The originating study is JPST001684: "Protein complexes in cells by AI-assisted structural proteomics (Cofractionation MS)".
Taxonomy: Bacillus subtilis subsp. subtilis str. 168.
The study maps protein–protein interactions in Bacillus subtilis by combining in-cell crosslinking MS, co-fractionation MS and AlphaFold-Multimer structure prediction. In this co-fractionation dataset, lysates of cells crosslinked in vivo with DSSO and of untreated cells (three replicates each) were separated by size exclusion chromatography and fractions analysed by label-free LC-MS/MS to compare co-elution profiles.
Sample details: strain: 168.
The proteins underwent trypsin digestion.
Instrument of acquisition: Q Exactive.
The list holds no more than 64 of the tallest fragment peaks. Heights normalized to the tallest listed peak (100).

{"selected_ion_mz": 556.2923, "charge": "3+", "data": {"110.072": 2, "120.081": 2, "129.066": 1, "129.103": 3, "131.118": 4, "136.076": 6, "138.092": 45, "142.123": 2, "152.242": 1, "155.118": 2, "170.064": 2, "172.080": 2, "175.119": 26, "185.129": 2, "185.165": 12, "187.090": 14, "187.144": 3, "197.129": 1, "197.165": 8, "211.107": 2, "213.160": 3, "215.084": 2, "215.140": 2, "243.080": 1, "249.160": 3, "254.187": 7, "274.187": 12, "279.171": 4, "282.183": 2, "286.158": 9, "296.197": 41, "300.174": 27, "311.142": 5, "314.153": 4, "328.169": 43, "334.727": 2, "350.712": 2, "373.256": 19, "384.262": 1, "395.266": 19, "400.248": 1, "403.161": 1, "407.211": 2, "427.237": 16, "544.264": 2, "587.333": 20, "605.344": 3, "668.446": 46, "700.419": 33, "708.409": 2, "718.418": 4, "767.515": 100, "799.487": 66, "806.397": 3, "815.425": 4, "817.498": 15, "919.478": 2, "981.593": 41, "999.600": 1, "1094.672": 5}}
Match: ITEQYLLYVHTMR [90%]
PTMs: none | Molecular formula: C76H119N19O21S | Monoisotopic mass: 1665.8549 Da | Precursor error: +0.1 ppm | Bonds covered: 6 of 12 | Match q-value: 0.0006 | Source protein: Segregation and condensation protein A (scpA, P35154) | Species: Bacillus subtilis
Fragment annotation: 175.12 -> y1+, 407.21 -> y3+, 544.26 -> y4+, 806.40 -> y6+, 919.48 -> y7+, 215.14 -> b2+, 197.13 -> b2-H2O+, 187.14 -> a2+, 110.07 -> Imm-H, 136.08 -> Imm-Y